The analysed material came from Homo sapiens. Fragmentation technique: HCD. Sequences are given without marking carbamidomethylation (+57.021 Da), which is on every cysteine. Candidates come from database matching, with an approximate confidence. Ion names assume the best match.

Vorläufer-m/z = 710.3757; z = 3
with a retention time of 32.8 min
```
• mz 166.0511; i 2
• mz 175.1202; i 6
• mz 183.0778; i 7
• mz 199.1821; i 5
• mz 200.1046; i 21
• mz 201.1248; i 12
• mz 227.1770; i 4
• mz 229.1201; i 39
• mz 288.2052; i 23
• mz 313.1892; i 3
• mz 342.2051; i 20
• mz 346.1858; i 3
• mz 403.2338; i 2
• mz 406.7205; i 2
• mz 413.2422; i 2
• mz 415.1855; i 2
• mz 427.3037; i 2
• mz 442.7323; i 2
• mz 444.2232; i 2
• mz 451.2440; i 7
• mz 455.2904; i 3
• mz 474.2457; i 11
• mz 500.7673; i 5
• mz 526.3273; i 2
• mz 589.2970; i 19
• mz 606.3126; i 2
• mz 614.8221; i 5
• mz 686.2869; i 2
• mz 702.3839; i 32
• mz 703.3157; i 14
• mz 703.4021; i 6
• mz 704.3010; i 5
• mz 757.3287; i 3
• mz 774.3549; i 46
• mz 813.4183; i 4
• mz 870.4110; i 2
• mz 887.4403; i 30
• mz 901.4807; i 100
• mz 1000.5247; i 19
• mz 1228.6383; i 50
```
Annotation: 175.12 [y1 +R], 346.19 [y3 +GN], 474.25 [y4 +Q], 703.32 [y6 +ND], 774.35 [y7 +A], 887.44 [y8 +I], 444.22 [y8(2+)], 1000.52 [y9 +I], 500.77 [y9(2+)], 1228.64 [y11 +VE], 614.82 [y11(2+)], 200.10 [b2 +[Carbamyl]-VG], 686.29 [y6-17], 757.33 [y7-17], 870.41 [y8-17], 606.31 [y11-17(2+)], 199.18 [int II-28], 201.12 [int VE-28], 227.18 [int II], 229.12 [int VE], 342.21 [int VEI], 455.29 [int VEII]
Leading candidate: [Carbamyl]-VGVFKNGRVEIIANDQGNR - 90%
Theoretical neutral mass: 2128.1137 Da; Matched intensity: 58%; Bonds covered: 9 of 18; From protein: Endoplasmic reticulum chaperone BiP (HSPA5, P11021); Position in protein: 42-60; Taxon: Homo sapiens; Stretches of unproven order: V1-G2, V3-R8, V9-E10, N14-D15, G17-N18